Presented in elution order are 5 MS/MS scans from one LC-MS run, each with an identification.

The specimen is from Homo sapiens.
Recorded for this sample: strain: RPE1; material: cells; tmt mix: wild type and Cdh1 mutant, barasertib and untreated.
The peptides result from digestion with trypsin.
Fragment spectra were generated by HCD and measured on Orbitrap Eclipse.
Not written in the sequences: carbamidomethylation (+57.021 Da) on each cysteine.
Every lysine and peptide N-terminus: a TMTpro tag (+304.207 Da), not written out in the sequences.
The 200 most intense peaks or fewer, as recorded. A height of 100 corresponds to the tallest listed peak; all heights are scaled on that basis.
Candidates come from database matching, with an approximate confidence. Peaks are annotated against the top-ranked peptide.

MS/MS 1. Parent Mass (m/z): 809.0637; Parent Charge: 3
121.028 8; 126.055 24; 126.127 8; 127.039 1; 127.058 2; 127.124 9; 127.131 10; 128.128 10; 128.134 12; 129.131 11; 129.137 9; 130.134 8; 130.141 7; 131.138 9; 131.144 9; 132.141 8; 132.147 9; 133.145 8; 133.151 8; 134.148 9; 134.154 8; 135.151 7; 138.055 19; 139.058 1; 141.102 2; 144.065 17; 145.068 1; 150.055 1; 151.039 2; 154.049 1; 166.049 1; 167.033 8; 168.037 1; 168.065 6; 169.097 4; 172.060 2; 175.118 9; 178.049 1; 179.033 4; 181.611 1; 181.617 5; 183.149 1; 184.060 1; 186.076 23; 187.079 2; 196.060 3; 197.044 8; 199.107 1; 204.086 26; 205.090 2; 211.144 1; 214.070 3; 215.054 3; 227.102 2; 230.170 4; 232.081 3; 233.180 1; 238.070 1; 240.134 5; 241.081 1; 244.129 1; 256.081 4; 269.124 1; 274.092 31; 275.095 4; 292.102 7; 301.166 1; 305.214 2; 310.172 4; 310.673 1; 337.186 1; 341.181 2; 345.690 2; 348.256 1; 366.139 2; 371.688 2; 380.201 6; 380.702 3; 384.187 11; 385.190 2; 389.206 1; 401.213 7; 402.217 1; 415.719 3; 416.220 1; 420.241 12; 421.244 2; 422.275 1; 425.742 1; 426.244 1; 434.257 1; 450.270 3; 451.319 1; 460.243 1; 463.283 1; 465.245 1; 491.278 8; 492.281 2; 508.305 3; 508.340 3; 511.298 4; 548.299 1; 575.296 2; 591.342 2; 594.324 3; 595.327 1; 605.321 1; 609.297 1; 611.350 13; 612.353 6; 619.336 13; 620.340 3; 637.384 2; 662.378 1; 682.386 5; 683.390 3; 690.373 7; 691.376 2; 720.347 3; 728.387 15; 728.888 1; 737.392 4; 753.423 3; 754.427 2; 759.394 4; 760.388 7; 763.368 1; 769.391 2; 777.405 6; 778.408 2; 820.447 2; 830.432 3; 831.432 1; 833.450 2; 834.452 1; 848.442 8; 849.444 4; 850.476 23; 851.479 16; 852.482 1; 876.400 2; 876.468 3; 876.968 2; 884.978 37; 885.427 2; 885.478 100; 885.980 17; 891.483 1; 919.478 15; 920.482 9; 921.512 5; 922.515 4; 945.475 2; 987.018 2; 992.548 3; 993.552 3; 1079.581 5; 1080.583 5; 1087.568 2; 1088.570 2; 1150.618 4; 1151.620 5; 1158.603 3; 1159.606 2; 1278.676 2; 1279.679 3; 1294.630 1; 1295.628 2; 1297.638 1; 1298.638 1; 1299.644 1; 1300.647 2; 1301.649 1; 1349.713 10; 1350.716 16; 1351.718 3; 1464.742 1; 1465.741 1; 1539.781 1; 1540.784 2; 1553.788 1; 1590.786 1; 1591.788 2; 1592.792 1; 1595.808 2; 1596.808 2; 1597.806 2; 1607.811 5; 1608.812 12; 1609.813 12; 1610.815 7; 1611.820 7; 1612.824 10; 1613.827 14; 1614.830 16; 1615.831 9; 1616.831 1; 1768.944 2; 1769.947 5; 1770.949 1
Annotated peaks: 175.118 [y1], 401.213 [y3], 611.350 [y5], 682.386 [y6], 753.423 [y7], 850.476 [y8], 921.512 [y9], 992.548 [y10], 1079.581 [y11], 1150.618 [y12], 1278.676 [y13], 1349.713 [y14], 420.241 [b1], 491.278 [b2], 619.336 [b3], 690.373 [b4], 777.405 [b5], 848.442 [b6], 919.478 [b7], 1087.568 [b9], 1158.603 [b10], 384.187 [y3-NH3], 594.324 [y5-NH3], 833.450 [y8-NH3], 759.394 [b5-H2O], 830.432 [b6-H2O], 591.342 [a3], 662.378 [a4], 820.447 [a6], 891.483 [a7], 138.055 [HexNAc fragment oxonium], 144.065 [HexNAc fragment oxonium], 168.065 [HexNAc-2H2O oxonium], 186.076 [HexNAc-H2O oxonium], 204.086 [HexNAc oxonium], 274.092 [NeuAc-H2O oxonium], 292.102 [NeuAc oxonium], 366.139 [HexHexNAc oxonium], 884.978 [Y0++], 1768.944 [Y0], 141.102 [int. AP-CO], 169.097 [int. AP], 183.149 [int. PL-CO], 199.107 [int. PE-CO], 211.144 [int. PL], 227.102 [int. PE], 240.134 [int. AAP], 337.186 [int. PAAP], 450.270 [int. PAAPL], 305.214 [tag ion], 126.127 [reporter], 127.124 [reporter], 127.131 [reporter], 128.128 [reporter], 128.134 [reporter], 129.131 [reporter], 129.137 [reporter], 130.134 [reporter], 130.141 [reporter], 131.138 [reporter], 131.144 [reporter], 132.141 [reporter], 132.147 [reporter], 133.145 [reporter], 133.151 [reporter], 134.148 [reporter], 134.154 [reporter], 135.151 [reporter], 139.058 [HexNAc fragment oxonium isotope], 145.068 [HexNAc fragment oxonium isotope], 187.079 [HexNAc-H2O oxonium isotope], 205.090 [HexNAc oxonium isotope], 275.095 [NeuAc-H2O oxonium isotope], 385.190 [y3-NH3 isotope], 402.217 [y3 isotope], 421.244 [b1 isotope], 492.281 [b2 isotope], 595.327 [y5-NH3 isotope], 612.353 [y5 isotope], 620.340 [b3 isotope], 683.390 [y6 isotope], 691.376 [b4 isotope], 754.427 [y7 isotope], 778.408 [b5 isotope], 831.432 [b6-H2O isotope], 834.452 [y8-NH3 isotope], 849.444 [b6 isotope], 851.479 [y8 isotope], 852.482 [y8 2nd isotope], 920.482 [b7 isotope], 922.515 [y9 isotope], 993.552 [y10 isotope], 1080.583 [y11 isotope], 1088.570 [b9 isotope], 1151.620 [y12 isotope], 1159.606 [b10 isotope], 1350.716 [y14 isotope], 1351.718 [y14 2nd isotope]
Best hit: DAQAS[Glycan:O-HexNAc1Hex1NeuAc1]AAPAAPLPER
P(correct): 0.90

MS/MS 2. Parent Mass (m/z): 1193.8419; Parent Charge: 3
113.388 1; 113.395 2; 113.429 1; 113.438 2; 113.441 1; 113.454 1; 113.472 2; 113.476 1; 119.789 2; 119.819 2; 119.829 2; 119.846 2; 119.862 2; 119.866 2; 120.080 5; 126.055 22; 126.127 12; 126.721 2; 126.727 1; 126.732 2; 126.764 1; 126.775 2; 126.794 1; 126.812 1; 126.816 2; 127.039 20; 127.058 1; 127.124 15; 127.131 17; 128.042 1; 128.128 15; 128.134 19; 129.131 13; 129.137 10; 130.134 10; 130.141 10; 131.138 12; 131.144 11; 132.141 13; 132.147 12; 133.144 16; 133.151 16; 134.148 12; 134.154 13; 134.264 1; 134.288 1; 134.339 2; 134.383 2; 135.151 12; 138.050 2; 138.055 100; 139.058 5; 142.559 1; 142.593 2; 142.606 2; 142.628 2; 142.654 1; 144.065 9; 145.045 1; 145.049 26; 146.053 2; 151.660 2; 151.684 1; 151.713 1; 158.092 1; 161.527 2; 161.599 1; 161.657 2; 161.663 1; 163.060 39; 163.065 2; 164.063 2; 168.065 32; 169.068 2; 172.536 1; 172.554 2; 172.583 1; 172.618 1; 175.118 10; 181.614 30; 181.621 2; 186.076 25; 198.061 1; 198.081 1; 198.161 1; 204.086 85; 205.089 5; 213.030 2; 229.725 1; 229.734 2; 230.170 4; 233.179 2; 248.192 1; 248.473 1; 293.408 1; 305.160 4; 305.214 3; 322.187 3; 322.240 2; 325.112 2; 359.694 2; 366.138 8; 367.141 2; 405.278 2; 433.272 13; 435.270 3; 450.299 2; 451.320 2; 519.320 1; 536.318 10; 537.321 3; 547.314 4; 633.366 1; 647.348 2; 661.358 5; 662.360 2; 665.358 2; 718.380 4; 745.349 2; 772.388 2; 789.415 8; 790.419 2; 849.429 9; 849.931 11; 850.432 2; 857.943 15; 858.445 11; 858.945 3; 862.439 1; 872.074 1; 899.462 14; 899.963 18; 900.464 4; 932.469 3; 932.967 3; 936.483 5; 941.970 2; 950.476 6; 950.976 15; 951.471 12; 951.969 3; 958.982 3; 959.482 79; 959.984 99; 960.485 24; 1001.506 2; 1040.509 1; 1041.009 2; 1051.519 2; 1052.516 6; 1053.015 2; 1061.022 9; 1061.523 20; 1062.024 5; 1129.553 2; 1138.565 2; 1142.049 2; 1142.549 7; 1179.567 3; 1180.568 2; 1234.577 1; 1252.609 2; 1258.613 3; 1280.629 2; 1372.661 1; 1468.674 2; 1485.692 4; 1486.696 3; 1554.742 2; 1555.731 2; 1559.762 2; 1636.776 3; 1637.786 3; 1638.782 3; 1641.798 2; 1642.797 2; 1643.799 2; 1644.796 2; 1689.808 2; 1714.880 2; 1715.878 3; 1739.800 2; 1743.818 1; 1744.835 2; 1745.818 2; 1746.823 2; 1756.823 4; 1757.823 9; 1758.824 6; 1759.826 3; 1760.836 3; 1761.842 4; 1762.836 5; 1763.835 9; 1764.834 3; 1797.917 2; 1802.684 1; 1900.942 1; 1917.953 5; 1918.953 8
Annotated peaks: 175.118 [y1], 322.187 [y2], 435.270 [y3], 536.318 [y4], 665.358 [y5], 433.272 [b1], 547.314 [b2], 661.358 [b3], 718.380 [b4], 789.415 [b5], 936.483 [b6], 1179.567 [b8], 305.160 [y2-NH3], 647.348 [y5-H2O], 772.388 [b5-NH3], 405.278 [a1], 138.055 [HexNAc fragment oxonium], 144.065 [HexNAc fragment oxonium], 168.065 [HexNAc-2H2O oxonium], 186.076 [HexNAc-H2O oxonium], 204.086 [HexNAc oxonium], 366.138 [HexHexNAc oxonium], 857.943 [Y0++], 959.482 [Y1++], 1061.022 [Y2++], 1142.049 [Y3++], 1714.880 [Y0], 1917.953 [Y1], 120.080 [imm F], 305.214 [tag ion], 126.127 [reporter], 127.124 [reporter], 127.131 [reporter], 128.128 [reporter], 128.134 [reporter], 129.131 [reporter], 129.137 [reporter], 130.134 [reporter], 130.141 [reporter], 131.138 [reporter], 131.144 [reporter], 132.141 [reporter], 132.147 [reporter], 133.144 [reporter], 133.151 [reporter], 134.148 [reporter], 134.154 [reporter], 135.151 [reporter], 139.058 [HexNAc fragment oxonium isotope], 169.068 [HexNAc-2H2O oxonium isotope], 205.089 [HexNAc oxonium isotope], 367.141 [HexHexNAc oxonium isotope], 537.321 [y4 isotope], 662.360 [b3 isotope], 790.419 [b5 isotope], 858.445 [Y0++ isotope], 858.945 [Y0++ 2nd isotope], 959.984 [Y1++ isotope], 960.485 [Y1++ 2nd isotope], 1061.523 [Y2++ isotope], 1062.024 [Y2++ 2nd isotope], 1180.568 [b8 isotope], 1715.878 [Y0 isotope], 1918.953 [Y1 isotope]
Best hit: QNNGAFN[Glycan:HexNAc2Hex9]ETLFR
P(correct): 0.90

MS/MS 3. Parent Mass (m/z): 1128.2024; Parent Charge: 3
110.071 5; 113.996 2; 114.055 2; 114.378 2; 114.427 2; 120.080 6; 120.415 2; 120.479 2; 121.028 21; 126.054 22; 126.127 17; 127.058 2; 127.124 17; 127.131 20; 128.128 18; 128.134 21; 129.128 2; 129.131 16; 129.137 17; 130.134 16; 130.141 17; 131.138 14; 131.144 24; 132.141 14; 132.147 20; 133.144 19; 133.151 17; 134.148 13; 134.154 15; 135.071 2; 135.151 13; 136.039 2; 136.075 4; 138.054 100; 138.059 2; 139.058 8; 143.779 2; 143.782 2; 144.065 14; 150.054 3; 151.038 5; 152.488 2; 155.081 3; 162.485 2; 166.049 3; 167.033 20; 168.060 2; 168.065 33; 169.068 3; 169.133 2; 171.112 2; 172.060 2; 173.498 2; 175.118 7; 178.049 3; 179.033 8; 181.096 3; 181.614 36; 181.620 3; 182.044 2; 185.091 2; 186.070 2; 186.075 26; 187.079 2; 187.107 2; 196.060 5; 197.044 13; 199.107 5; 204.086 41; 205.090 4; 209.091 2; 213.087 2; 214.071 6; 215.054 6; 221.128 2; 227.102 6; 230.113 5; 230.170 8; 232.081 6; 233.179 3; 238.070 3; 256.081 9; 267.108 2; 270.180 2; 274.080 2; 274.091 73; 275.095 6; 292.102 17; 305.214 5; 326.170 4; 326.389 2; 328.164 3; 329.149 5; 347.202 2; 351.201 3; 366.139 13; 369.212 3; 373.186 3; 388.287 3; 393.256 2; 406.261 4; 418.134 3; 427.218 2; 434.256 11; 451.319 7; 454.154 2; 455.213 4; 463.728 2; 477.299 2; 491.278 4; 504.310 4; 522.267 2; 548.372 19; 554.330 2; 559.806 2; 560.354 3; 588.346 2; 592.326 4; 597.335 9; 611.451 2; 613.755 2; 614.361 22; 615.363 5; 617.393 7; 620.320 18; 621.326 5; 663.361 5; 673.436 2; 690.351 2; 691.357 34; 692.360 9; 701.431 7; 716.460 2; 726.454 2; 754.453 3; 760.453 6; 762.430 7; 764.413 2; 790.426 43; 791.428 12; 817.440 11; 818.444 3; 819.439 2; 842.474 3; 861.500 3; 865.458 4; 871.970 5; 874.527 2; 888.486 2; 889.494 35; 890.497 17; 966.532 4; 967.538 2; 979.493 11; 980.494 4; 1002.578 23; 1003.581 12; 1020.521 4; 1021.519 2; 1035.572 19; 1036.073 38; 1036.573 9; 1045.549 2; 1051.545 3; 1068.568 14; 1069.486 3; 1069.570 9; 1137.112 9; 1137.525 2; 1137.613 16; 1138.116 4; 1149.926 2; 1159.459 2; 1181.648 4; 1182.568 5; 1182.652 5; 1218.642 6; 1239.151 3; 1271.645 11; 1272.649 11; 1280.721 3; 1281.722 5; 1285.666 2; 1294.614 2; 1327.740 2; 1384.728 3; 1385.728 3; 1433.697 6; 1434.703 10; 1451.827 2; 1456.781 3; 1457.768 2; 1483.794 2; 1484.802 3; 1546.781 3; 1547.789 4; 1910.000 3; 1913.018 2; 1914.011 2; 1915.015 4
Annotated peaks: 175.118 [y1], 614.361 [y6], 842.474 [y8], 1068.568 [y10], 1181.648 [y11], 1280.721 [y12], 434.256 [b1], 491.278 [b2], 620.320 [b3], 691.357 [b4], 790.426 [b5], 889.494 [b6], 1002.578 [b7], 1456.781 [b11], 597.335 [y6-NH3], 1051.545 [y10-NH3], 406.261 [a1], 592.326 [a3], 663.361 [a4], 762.430 [a5], 861.500 [a6], 138.054 [HexNAc fragment oxonium], 144.065 [HexNAc fragment oxonium], 168.065 [HexNAc-2H2O oxonium], 186.075 [HexNAc-H2O oxonium], 204.086 [HexNAc oxonium], 274.091 [NeuAc-H2O oxonium], 292.102 [NeuAc oxonium], 366.139 [HexHexNAc oxonium], 1035.572 [Y0++], 1137.112 [Y1++], 155.081 [int. PG], 171.112 [int. AV], 199.107 [int. PE-CO], 209.091 [int. PE-H2O], 227.102 [int. PE], 270.180 [int. AVV], 326.170 [int. PEV], 369.212 [int. PGLT], 455.213 [int. PEVE], 305.214 [tag ion], 126.127 [reporter], 127.124 [reporter], 127.131 [reporter], 128.128 [reporter], 128.134 [reporter], 129.128 [reporter], 129.131 [reporter], 129.137 [reporter], 130.134 [reporter], 130.141 [reporter], 131.138 [reporter], 131.144 [reporter], 132.141 [reporter], 132.147 [reporter], 133.144 [reporter], 133.151 [reporter], 134.148 [reporter], 134.154 [reporter], 135.151 [reporter], 139.058 [HexNAc fragment oxonium isotope], 169.068 [HexNAc-2H2O oxonium isotope], 187.079 [HexNAc-H2O oxonium isotope], 205.090 [HexNAc oxonium isotope], 275.095 [NeuAc-H2O oxonium isotope], 615.363 [y6 isotope], 621.326 [b3 isotope], 692.360 [b4 isotope], 791.428 [b5 isotope], 890.497 [b6 isotope], 1003.581 [b7 isotope], 1036.073 [Y0++ isotope], 1036.573 [Y0++ 2nd isotope], 1069.570 [y10 isotope], 1137.613 [Y1++ isotope], 1138.116 [Y1++ 2nd isotope], 1182.652 [y11 isotope], 1281.722 [y12 isotope]
Best hit: EGEAVVLPEVEPGLT[Glycan:O-HexNAc2Hex2NeuAc2]AR
P(correct): 0.90

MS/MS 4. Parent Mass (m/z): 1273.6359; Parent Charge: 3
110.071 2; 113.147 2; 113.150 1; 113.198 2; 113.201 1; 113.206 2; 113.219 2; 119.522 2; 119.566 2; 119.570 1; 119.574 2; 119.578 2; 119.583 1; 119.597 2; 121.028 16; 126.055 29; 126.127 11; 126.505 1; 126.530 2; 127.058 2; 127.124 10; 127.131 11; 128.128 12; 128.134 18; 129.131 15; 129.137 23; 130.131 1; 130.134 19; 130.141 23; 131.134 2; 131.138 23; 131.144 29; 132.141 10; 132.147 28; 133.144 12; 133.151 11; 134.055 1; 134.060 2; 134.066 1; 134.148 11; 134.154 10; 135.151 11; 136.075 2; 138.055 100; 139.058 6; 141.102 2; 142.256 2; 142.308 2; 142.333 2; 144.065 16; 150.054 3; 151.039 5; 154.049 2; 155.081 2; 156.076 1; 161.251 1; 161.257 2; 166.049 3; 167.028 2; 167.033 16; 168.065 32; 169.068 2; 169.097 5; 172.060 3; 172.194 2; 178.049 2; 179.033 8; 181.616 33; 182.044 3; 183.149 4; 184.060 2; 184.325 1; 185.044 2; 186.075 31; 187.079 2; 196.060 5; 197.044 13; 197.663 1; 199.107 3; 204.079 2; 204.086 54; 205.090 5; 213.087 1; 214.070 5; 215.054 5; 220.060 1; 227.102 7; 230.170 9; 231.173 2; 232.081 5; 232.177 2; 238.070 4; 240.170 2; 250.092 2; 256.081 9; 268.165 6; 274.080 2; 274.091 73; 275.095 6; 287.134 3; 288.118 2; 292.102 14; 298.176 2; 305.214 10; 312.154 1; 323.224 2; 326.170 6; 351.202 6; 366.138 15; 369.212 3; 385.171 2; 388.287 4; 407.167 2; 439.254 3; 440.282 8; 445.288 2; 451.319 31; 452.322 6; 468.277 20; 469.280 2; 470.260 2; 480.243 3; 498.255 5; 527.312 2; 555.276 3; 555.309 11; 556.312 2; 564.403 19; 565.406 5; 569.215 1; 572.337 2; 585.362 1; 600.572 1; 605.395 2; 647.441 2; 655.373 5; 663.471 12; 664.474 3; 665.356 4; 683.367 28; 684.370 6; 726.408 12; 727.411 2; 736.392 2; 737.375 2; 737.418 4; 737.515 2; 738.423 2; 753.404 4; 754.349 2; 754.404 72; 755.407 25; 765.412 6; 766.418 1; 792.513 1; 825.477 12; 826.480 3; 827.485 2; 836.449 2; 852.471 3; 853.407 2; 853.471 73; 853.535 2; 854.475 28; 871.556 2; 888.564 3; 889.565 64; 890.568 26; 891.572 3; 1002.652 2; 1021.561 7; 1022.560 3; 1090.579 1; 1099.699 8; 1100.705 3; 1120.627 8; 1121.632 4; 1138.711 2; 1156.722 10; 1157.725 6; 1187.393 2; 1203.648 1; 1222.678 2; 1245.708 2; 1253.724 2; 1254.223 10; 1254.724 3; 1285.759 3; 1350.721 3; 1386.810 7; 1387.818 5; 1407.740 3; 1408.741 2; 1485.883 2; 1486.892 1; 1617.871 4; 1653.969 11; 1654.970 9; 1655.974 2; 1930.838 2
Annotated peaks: 451.319 [y1], 564.403 [y2], 663.471 [y3], 889.565 [y5], 445.288 [y5++], 1002.652 [y6], 1099.699 [y7], 1156.722 [y8], 1285.759 [y9], 1386.810 [y10], 1485.883 [y11], 1653.969 [y13], 468.277 [b1], 555.309 [b2], 683.367 [b3], 754.404 [b4], 853.471 [b5], 1021.561 [b7], 1120.627 [b8], 1350.721 [b10], 1407.740 [b11], 1617.871 [b13], 871.556 [y5-H2O], 1138.711 [y8-H2O], 665.356 [b3-H2O], 737.375 [b4-NH3], 440.282 [a1], 655.373 [a3], 726.408 [a4], 825.477 [a5], 138.055 [HexNAc fragment oxonium], 144.065 [HexNAc fragment oxonium], 168.065 [HexNAc-2H2O oxonium], 186.075 [HexNAc-H2O oxonium], 204.086 [HexNAc oxonium], 274.091 [NeuAc-H2O oxonium], 292.102 [NeuAc oxonium], 366.138 [HexHexNAc oxonium], 1253.724 [Y0++], 141.102 [int. PA-CO], 155.081 [int. GP], 169.097 [int. PA], 199.107 [int. PE-CO], 227.102 [int. PE], 268.165 [int. AVP], 287.134 [int. SQA], 288.118 [int. TEG], 326.170 [int. PEV], 369.212 [int. PAVT], 385.171 [int. TEGP], 439.254 [int. IPEV], 498.255 [int. PAVTE], 555.276 [int. PAVTEG], 136.075 [imm Y], 305.214 [tag ion], 126.127 [reporter], 127.124 [reporter], 127.131 [reporter], 128.128 [reporter], 128.134 [reporter], 129.131 [reporter], 129.137 [reporter], 130.131 [reporter], 130.134 [reporter], 130.141 [reporter], 131.134 [reporter], 131.138 [reporter], 131.144 [reporter], 132.141 [reporter], 132.147 [reporter], 133.144 [reporter], 133.151 [reporter], 134.148 [reporter], 134.154 [reporter], 135.151 [reporter], 139.058 [HexNAc fragment oxonium isotope], 169.068 [HexNAc-2H2O oxonium isotope], 187.079 [HexNAc-H2O oxonium isotope], 205.090 [HexNAc oxonium isotope], 275.095 [NeuAc-H2O oxonium isotope], 452.322 [y1 isotope], 469.280 [b1 isotope], 556.312 [b2 isotope], 565.406 [y2 isotope], 664.474 [y3 isotope], 684.370 [b3 isotope], 727.411 [a4 isotope], 755.407 [b4 isotope], 826.480 [a5 isotope], 827.485 [a5 2nd isotope], 854.475 [b5 isotope], 890.568 [y5 isotope], 891.572 [y5 2nd isotope], 1022.560 [b7 isotope], 1100.705 [y7 isotope], 1121.632 [b8 isotope], 1157.725 [y8 isotope], 1387.818 [y10 isotope], 1408.741 [b11 isotope], 1486.892 [y11 isotope], 1654.970 [y13 isotope], 1655.974 [y13 2nd isotope]
Best hit: YSQAVPAVTEGPIPEVLK with O-linked sugar of composition HexNAc2Hex2NeuAc2 (+1312.455 Da); the site is not settled
P(correct): 0.90

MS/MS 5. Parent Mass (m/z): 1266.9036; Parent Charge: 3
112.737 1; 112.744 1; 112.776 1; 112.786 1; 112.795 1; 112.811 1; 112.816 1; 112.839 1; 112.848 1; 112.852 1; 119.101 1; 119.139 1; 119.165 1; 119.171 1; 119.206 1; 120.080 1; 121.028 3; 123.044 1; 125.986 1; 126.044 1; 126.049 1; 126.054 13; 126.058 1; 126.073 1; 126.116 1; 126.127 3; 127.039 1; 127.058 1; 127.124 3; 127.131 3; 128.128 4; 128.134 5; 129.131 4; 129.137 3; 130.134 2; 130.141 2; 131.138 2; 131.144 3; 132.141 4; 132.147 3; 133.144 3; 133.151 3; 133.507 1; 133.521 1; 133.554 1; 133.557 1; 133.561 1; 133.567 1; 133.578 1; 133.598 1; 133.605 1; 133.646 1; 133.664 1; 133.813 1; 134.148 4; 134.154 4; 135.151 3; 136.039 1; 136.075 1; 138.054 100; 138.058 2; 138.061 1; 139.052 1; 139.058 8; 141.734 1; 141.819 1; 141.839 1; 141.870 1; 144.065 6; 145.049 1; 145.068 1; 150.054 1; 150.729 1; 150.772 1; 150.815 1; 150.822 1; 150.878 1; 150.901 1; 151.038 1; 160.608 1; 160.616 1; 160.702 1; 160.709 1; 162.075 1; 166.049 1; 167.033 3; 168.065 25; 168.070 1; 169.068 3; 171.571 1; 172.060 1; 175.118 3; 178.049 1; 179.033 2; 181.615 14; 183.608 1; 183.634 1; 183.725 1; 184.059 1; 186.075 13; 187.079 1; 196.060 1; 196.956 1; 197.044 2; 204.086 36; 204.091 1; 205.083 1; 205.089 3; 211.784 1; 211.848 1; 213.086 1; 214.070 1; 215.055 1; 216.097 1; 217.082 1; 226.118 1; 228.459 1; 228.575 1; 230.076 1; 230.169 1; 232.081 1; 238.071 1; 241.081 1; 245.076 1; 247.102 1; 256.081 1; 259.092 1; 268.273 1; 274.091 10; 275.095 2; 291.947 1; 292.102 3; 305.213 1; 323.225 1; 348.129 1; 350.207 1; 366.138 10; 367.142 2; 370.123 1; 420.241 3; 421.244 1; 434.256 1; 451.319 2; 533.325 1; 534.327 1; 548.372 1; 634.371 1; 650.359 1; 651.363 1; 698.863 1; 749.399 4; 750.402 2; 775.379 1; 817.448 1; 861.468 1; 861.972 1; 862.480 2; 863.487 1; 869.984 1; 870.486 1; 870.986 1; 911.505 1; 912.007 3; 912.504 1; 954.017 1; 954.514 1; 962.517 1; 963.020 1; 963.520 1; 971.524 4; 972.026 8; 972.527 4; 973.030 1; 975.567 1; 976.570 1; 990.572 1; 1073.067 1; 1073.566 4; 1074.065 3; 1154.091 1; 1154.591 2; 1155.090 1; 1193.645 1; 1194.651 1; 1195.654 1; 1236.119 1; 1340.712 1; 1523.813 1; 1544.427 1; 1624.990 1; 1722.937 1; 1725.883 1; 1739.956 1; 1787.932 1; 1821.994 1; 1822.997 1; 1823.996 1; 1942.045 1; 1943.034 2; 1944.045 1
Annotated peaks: 175.118 [y1], 420.241 [b1], 749.399 [b4], 862.480 [b5], 138.054 [HexNAc fragment oxonium], 144.065 [HexNAc fragment oxonium], 168.065 [HexNAc-2H2O oxonium], 186.075 [HexNAc-H2O oxonium], 204.086 [HexNAc oxonium], 274.091 [NeuAc-H2O oxonium], 292.102 [NeuAc oxonium], 366.138 [HexHexNAc oxonium], 971.524 [Y1++], 1073.067 [Y2++], 216.097 [int. NT], 217.082 [int. TD], 305.213 [tag ion], 126.116 [reporter], 126.127 [reporter], 127.124 [reporter], 127.131 [reporter], 128.128 [reporter], 128.134 [reporter], 129.131 [reporter], 129.137 [reporter], 130.134 [reporter], 130.141 [reporter], 131.138 [reporter], 131.144 [reporter], 132.141 [reporter], 132.147 [reporter], 133.144 [reporter], 133.151 [reporter], 134.148 [reporter], 134.154 [reporter], 135.151 [reporter], 145.068 [HexNAc fragment oxonium isotope], 169.068 [HexNAc-2H2O oxonium isotope], 187.079 [HexNAc-H2O oxonium isotope], 205.089 [HexNAc oxonium isotope], 275.095 [NeuAc-H2O oxonium isotope], 367.142 [HexHexNAc oxonium isotope], 421.244 [b1 isotope], 750.402 [b4 isotope], 863.487 [b5 isotope], 972.026 [Y1++ isotope], 972.527 [Y1++ 2nd isotope], 973.030 [Y1++ 3rd isotope]
Best hit: DITDLINNTFIR with an N-glycan of about 2060 Da, composition not settled
P(correct): 0.90